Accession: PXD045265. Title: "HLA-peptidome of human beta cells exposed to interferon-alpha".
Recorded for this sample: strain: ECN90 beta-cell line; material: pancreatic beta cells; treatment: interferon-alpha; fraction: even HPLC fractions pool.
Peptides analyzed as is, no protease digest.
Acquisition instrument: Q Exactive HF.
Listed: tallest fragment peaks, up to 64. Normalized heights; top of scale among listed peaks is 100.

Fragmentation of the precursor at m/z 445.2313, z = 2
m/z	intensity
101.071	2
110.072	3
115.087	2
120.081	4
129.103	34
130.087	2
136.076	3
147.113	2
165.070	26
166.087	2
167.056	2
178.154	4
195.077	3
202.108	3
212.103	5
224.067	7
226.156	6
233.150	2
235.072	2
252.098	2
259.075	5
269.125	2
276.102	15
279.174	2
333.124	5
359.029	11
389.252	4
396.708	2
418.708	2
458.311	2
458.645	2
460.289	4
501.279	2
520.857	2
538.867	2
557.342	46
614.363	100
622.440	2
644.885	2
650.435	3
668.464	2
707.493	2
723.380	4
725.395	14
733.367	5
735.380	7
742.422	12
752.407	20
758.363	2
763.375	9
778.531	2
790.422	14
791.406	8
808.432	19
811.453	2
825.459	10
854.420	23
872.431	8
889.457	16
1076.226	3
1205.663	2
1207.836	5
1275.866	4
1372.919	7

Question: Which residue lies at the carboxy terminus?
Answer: Residue: leucine or isoleucine (L/I).

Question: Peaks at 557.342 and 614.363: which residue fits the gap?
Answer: The residue matching the gap of 57.021 is glycine (G), residue mass 57.021.

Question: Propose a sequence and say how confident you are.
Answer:
1) M(+15.99)QGPARTL | 99%

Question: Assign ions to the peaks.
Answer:
ion	m/z
y2	233.150
y3	389.252
y4	460.289
y5	557.342
y5++	279.174
y6	614.363
y7	742.422
b2	276.102
b3	333.124
b7	758.363
y7-NH3	725.395
b2-CH4SO	212.103
b2-NH3	259.075
b3-CH4SO	269.125
precursor	889.457
imm(Q)	101.071